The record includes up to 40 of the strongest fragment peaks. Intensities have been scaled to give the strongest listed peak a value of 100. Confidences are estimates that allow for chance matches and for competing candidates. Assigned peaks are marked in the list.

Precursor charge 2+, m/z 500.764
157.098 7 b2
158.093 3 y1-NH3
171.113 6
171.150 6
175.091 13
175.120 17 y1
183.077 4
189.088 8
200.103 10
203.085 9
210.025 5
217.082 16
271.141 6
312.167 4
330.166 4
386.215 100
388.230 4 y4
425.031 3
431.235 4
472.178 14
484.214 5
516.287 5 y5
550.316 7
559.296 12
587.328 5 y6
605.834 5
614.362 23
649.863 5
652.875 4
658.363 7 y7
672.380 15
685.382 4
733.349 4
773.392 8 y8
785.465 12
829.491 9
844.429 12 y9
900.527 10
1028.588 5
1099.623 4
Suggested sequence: GVADAAQAAAR, very high
PTMs: none
Molecular formula: C40H69N15O15
Intensity explained: 17%
Protein: Major facilitator superfamily (MFS) profile domain-containing protein (CHLRE_10g435650v5, A0A2K3DA60)
Residues: 431-441
Neutral mass: 999.513 Da
Stretches of unproven order: G1-V2
Likely also present: SELLQQQR, 2+, precursor 501.27. Ions: 217.082: b2; 330.166: b3; 431.235: y3; 559.296: y4; 672.380: y5; 785.465: y6

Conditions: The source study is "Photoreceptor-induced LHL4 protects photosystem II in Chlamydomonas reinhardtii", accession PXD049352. Sample origin: Chlamydomonas reinhardtii. The sample was digested using trypsin. The mass spectrometer used for acquisition was Orbitrap Exploris 480.